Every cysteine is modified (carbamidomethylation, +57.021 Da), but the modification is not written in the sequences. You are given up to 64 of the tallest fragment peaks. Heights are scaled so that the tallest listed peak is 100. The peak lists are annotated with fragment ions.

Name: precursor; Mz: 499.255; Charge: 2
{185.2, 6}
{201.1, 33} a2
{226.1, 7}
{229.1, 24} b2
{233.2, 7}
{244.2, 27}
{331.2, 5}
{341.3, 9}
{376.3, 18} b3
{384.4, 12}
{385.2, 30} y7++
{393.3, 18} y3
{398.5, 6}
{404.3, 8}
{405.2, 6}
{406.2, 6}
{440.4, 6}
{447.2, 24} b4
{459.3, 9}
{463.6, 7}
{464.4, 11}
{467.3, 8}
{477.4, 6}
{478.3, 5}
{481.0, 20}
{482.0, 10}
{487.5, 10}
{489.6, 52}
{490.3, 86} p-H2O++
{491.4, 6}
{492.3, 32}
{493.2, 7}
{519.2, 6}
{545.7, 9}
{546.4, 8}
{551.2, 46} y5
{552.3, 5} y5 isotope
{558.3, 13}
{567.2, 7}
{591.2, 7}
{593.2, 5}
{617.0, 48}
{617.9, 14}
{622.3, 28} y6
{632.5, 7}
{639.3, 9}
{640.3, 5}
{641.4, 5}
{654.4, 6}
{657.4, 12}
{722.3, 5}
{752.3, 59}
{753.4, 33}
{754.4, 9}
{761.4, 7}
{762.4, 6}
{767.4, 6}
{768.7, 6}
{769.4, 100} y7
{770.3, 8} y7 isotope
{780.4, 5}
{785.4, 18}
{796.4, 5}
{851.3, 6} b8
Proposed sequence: DIFAGTVM(ox)K
ID confidence: near certain, 98%
Lower-ranked matches: n/a
Modified residues: oxidation on M8; Molecular formula: C44H72N10O14S; Calculated monoisotopic mass: 996.4950 Da; Intensity explained: 41%; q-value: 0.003; Organism: Magallana gigas; Precursor neutral mass: 996.495 Da

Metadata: Biological source: Magallana gigas. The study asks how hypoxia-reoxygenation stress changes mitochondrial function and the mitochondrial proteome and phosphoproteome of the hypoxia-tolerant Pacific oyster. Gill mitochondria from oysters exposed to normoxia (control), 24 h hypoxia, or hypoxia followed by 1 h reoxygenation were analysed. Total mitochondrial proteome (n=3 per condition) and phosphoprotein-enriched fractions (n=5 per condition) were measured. Conditions of this sample: material: gill mitochondria; extract: phosphoprotein-enriched mitochondrial proteins. Proteins were digested with trypsin. Fragment m/z values are accurate only to about 0.5.